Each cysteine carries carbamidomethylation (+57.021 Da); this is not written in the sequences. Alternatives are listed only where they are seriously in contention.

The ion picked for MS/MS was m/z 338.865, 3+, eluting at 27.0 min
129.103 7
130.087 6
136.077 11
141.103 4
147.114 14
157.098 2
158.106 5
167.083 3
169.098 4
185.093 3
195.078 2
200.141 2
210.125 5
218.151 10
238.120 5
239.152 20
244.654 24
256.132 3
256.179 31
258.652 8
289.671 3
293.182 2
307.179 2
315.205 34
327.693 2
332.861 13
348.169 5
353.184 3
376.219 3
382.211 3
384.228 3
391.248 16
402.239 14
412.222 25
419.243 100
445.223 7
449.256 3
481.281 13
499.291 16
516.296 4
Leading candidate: VRYPPSPAK
Chance of being right: 0.99
Chemical formula: C47H75N13O12
Theoretical neutral mass: 1013.5658 Da
Matched intensity: 83%
Cleavages seen: 7 of 8
Source protein: Aldehyde dehydrogenase, dimeric NADP-preferring (ALDH3A1, P30838)
Residues: 441-449
Order taken from the database: V1-R2
Peaks accounted for:
y1-H2O	129.103
y1-NH3	130.087
Imm-Y	136.077
int. PA-CO	141.103
y1	147.114
int. PS-CO	157.098
y3^2	158.106
int. PS-H2O	167.083
int. PA	169.098
int. PS	185.093
y2-H2O	200.141
b3^2	210.125
y2	218.151
int. SPA-H2O	238.120
b2-NH3	239.152
int. SPA	256.132
b2	256.179
b4^2	258.652
y6-H2O^2	289.671
b5^2	307.179
y3	315.205
parent-H2O^3	332.861
int. PSPA	353.184
y4-H2O	384.228
a3	391.248
y4	402.239
b3	419.243
y8-H2O^2	449.256
y5-H2O	481.281
y5	499.291
b4	516.296

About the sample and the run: Organism: Homo sapiens. The digest was prepared with trypsin. The peptide ions were fragmented by HCD.